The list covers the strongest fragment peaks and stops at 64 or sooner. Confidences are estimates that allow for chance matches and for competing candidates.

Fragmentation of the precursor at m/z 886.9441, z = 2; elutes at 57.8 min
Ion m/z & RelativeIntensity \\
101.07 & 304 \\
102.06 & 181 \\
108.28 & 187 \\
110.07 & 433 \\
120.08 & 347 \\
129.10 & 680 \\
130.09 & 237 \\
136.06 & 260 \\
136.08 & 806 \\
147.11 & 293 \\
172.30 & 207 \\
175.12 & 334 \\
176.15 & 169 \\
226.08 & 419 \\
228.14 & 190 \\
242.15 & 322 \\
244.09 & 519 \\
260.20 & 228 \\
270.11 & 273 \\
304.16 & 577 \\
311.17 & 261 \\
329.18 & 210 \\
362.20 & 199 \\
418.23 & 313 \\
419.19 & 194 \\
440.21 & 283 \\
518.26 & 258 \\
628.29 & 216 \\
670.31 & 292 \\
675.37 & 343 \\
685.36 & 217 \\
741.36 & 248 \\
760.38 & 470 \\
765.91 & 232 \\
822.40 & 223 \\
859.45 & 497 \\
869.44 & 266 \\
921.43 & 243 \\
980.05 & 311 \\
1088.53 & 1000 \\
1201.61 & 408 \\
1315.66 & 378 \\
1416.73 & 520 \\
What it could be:
  ENLTNINDVLEVDER, 0.99
Mods: none; Chemical formula: C73H121N21O30; Calculated monoisotopic mass: 1771.8588 Da; Precursor error: +8.4 ppm; Neutral mass: 1771.874 Da; Stretches of unproven order: E1-N2, L3-T4, N7-D8, L10-E11
Assignments: a1 at 102.06; y1 at 175.12; b2-H2O at 226.08; internal NL at 228.14; b2 at 244.09; y2 at 304.16; a3 at 329.18; y3 at 419.19; b4-H2O at 440.21; y4 at 518.26; b6 at 685.36; y6 at 760.38; y7 at 859.45; y9 at 1088.53; y10 at 1201.61; y11 at 1315.66

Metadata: Species: Saccharomyces cerevisiae. The sample: material: mitochondria; genotype: fmp40 deletion; method: Orbitrap Exploris 480, DDA positive mode. Enzymatic digestion was performed using trypsin. Note that fragmentation was by HCD.